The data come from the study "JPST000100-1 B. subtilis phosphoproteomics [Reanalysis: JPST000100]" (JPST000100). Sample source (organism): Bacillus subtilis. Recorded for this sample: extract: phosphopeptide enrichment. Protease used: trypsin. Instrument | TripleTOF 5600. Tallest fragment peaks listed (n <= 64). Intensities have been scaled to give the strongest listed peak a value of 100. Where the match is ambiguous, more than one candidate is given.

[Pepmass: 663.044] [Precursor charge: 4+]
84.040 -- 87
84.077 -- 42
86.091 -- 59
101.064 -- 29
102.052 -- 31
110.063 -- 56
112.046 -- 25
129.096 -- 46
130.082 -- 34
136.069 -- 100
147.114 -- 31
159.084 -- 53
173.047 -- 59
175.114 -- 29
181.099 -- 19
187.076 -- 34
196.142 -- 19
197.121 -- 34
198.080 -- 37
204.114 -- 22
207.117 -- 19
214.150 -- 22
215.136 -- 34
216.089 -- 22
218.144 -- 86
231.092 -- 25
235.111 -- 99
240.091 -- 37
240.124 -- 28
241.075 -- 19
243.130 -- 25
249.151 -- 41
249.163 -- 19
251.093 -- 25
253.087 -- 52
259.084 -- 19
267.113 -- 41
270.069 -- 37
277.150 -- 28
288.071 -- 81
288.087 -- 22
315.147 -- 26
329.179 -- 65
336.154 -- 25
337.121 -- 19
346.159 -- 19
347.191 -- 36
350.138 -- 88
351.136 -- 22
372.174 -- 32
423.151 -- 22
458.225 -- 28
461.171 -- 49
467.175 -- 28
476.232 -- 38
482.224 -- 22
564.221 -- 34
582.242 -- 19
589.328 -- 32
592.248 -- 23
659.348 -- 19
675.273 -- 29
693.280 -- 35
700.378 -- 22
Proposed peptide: DGDYIESWQPHDMTEQQIEEAK
Match probability: 90%
Modifications: none
Elemental formula: C113H165N29O43S
Theoretical neutral mass: 2648.1337 Da
Matched intensity: 18%
Protein: Formate-dependent phosphoribosylglycinamide formyltransferase (purT, P39771)
Measured neutral mass: 2648.147 Da
Order taken from the database: D1-D3, Y4-I5, S7-Q17, E20-A21
Ions assigned:
mz,ion
147.114,y1
347.191,y3
476.232,y4
589.328,y5
288.087,b3
564.221,b5
693.280,b6
101.064,y2-NH3(2+)
329.179,y3-H2O
458.225,y4-H2O
270.069,b3-H2O
675.273,b6-H2O